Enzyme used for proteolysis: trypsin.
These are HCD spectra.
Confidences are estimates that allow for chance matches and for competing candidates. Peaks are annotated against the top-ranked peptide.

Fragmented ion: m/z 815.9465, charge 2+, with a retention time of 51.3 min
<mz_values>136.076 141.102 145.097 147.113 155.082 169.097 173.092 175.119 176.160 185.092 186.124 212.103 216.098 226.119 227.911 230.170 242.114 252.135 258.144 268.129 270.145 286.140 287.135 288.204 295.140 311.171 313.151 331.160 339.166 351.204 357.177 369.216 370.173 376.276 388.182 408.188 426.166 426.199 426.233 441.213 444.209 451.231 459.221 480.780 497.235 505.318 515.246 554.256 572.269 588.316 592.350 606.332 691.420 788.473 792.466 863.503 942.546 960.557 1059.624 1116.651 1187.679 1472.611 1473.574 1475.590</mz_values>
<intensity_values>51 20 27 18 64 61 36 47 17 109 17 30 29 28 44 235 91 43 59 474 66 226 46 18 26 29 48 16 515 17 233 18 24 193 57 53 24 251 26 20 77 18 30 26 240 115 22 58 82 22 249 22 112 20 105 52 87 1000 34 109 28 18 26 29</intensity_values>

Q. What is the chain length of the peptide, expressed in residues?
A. The peptide has 15 residues.

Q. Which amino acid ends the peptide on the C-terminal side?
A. Residue: lysine (K).

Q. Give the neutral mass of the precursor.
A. 1629.878 Da [(m/z − 1.00728) × 2].

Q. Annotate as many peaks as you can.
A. internal-PA-CO at 141.102, internal-AT-CO at 145.097, internal-AT-H2O at 155.082, internal-PA at 169.097, internal-AT at 173.092, b2 at 185.092, internal-SAG at 216.098, whole tag at 230.170, internal-PAT-H2O at 252.135, a3 at 258.144, b3-H2O at 268.129, internal-PAT at 270.145, b3 at 286.140, internal-ASAG at 287.135, internal-ATAS at 331.160, b4-H2O at 339.166, b4 at 357.177, internal-VPAT at 369.216, y1 at 376.276, b5-H2O at 426.199, b5 at 444.209, y7++ at 480.780, b6-H2O at 497.235, y2 at 505.318, b6 at 515.246, b7-H2O at 554.256, b7 at 572.269, y3 at 592.350, y4 at 691.420, y5 at 792.466, y6 at 863.503, y7-H2O at 942.546, y7 at 960.557, y8 at 1059.624, y9 at 1116.651, y10 at 1187.679

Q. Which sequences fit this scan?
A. [Acetyl]-AATASAGVPATVSEK[TMT6plex] (0.99)

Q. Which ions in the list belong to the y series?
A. y1, y2, y3, y4, y5, y6, y7, y8, y9 and y10.

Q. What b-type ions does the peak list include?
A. b2, b3, b4, b5, b6 and b7.

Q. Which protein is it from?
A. Ran-binding protein 6 (RANBP6, O60518), residues 2 to 16.

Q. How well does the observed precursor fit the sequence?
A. Calculated m/z: 815.9461; error: +0.5 ppm.